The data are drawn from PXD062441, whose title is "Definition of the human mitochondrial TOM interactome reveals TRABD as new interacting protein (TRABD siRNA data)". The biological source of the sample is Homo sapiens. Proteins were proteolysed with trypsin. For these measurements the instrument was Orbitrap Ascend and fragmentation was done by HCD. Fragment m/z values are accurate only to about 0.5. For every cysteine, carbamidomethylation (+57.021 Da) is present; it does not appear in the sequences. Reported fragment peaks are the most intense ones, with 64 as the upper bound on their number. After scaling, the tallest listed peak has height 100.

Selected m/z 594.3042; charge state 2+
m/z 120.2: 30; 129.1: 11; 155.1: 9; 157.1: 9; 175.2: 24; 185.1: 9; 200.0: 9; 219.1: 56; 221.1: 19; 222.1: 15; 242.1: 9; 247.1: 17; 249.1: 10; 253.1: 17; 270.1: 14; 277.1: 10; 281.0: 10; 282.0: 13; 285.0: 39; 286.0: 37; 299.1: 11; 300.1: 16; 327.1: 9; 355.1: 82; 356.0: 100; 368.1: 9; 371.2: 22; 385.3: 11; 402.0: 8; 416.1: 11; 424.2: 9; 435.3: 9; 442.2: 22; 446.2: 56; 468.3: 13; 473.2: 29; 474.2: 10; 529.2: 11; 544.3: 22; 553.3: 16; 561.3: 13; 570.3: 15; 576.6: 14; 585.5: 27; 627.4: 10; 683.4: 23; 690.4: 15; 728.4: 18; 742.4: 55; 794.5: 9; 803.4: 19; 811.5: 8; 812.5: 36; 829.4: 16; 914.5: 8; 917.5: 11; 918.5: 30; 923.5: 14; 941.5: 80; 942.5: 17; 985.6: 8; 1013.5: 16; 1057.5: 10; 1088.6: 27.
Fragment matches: 155.1: y1, 270.1: y2, 371.2: y3, 442.2: y4, 570.3: y5, 683.4: y6, 812.5: y7, 941.5: y8, 1088.6: y9, 247.1: b2, 918.5: b8, 253.1: y2-NH3, 424.2: y4-H2O, 923.5: y8-H2O, 728.4: b6-H2O, 219.1: a2, 585.5: parent-H2O^2, 120.2: Imm-F, 942.5: y8+i
Match: VFEELQATDK[Label:13C(6)15N(2)], probability 99%
Chemical formula: C46[13C]6H82N10[15N]2O19; Precursor mass error: -1.9 ppm; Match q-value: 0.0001; Protein match: Nuclear pore complex protein Nup107 (NUP107, P57740); Species: Homo sapiens; Measured neutral mass: 1186.594 Da; Order not fixed by the main ion series: none